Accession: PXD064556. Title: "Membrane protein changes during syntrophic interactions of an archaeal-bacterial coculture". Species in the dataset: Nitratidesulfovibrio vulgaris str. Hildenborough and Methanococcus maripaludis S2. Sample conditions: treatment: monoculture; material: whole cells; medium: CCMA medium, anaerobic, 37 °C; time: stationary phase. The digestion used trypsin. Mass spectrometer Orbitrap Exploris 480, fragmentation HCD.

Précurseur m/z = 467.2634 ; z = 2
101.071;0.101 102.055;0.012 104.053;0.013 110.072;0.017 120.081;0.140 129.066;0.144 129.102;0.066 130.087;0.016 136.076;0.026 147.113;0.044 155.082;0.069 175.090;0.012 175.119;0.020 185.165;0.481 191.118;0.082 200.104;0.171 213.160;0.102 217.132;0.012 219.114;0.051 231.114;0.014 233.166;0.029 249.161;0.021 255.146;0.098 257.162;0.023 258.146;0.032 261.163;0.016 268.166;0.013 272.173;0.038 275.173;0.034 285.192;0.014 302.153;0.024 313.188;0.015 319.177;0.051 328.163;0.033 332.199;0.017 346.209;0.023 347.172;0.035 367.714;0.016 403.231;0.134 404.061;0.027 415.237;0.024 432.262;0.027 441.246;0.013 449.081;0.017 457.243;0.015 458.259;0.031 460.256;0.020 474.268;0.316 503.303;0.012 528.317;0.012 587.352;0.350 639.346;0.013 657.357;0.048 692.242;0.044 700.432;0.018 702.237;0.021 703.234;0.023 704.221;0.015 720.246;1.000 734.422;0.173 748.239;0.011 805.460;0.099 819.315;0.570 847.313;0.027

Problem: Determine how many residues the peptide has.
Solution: The peptide has 10 residues.

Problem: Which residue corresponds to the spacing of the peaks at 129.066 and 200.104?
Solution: A gap of 71.038 fits alanine (A), residue mass 71.037.

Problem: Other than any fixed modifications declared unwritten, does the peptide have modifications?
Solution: Modifications to report: none.

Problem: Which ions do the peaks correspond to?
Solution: 147.113 y1 +K, 275.173 y2 +Q, 346.209 y3 +A, 403.231 y4 +G, 474.268 y5 +A, 587.352 y6 +L, 734.422 y7 +F, 367.714 y7(2+), 805.460 y8 +A, 129.066 b2 +GA, 200.104 b3 +A, 347.172 b4 +F, 460.256 b5 +L, 129.102 y1-H2O, 130.087 y1-NH3, 257.162 y2-H2O, 258.146 y2-NH3, 457.243 y5-NH3, 101.071 a2, 319.177 a4, 432.262 a5, 458.259 prec-H2O(2+), 313.188 int LAGA, 328.163 int AGAQ, 332.199 int AFL, 120.081 F immonium

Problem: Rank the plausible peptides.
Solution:
* GAAFLAGAQK	0.99